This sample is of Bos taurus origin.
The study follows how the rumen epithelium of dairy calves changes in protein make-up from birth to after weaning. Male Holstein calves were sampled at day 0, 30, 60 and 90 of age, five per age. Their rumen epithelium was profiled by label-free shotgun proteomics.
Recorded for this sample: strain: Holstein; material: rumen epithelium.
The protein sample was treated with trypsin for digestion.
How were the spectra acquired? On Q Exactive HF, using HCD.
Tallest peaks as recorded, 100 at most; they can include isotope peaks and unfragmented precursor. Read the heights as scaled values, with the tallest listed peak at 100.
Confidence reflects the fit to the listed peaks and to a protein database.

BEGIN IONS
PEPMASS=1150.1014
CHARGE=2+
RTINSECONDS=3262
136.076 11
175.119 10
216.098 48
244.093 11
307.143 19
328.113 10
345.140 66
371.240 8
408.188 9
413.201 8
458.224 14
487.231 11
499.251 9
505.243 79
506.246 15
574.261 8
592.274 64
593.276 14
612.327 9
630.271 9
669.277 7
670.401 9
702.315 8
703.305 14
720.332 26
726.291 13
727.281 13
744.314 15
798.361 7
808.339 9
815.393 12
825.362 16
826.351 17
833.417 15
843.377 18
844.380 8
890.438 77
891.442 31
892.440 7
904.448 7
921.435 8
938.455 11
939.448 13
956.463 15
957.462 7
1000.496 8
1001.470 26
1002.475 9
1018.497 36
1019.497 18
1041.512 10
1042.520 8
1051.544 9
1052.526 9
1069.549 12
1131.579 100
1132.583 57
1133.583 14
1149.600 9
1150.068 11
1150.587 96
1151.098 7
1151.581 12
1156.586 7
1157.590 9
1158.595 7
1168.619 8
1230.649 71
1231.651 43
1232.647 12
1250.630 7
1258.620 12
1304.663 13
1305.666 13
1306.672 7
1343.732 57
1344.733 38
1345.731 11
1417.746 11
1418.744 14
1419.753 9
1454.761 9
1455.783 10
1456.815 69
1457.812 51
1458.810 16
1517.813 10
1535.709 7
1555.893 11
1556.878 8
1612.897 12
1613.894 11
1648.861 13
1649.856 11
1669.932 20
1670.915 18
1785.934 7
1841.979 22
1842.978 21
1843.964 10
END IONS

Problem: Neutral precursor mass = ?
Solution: Neutral mass: 2298.188 Da; formula: (m/z − 1.00728) × 2.

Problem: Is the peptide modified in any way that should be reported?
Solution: Yes. To report: carbamidomethylation on C21.

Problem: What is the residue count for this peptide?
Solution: 22 amino acid residues.

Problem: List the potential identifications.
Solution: TNELGDGGVLLVLQGLQSPTC(+57.02)K (near certain)

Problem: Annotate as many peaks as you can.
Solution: y2 at 307.143 | y3 at 408.188 | y4 at 505.243 | y5 at 592.274 | y6 at 720.332 | y7 at 833.417 | y8 at 890.438 | y9 at 1018.497 | y10 at 1131.579 | y11 at 1230.649 | y12 at 1343.732 | y13 at 1456.815 | y14 at 1555.893 | y15 at 1612.897 | y16 at 1669.932 | y18 at 1841.979 | b2 at 216.098 | b3 at 345.140 | b4 at 458.224 | b6 at 630.271 | b8 at 744.314 | b9 at 843.377 | b10 at 956.463 | b11 at 1069.549 | b12 at 1168.619 | y4-H2O at 487.231 | y5-H2O at 574.261 | y6-NH3 at 703.305 | y9-NH3 at 1001.470 | b3-NH3 at 328.113 | b7-H2O at 669.277 | b8-NH3 at 727.281 | b9-NH3 at 826.351 | b10-H2O at 938.455 | b10-NH3 at 939.448 | b11-H2O at 1051.544 | b11-NH3 at 1052.526 | a9 at 815.393 | int NE at 244.093 | y4 iso1 at 506.246 | y5 iso1 at 593.276 | b9 iso1 at 844.380 | y8 iso1 at 891.442 | y8 iso2 at 892.440 | b10 iso1 at 957.462 | y9-NH3 iso1 at 1002.475 | y9 iso1 at 1019.497 | y10 iso1 at 1132.583 | y10 iso2 at 1133.583 | y11 iso1 at 1231.651 | y11 iso2 at 1232.647 | y12 iso1 at 1344.733 | y12 iso2 at 1345.731 | y13 iso1 at 1457.812 | y13 iso2 at 1458.810 | y15 iso1 at 1613.894 | y18 iso1 at 1842.978

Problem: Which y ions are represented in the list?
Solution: y2, y3, y4, y5, y6, y7, y8, y9, y10, y11, y12, y13, y14, y15, y16 and y18.

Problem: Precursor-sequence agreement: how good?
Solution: Using the theoretical m/z of 1150.1017, one obtains an error of -0.3 ppm.

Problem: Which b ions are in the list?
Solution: b2, b3, b4, b6, b8, b9, b10, b11 and b12.

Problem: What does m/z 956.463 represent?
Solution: m/z: 956.463 | Ion: b10 | Description: the first 10 residues (TNELGDGGVL), charge 1+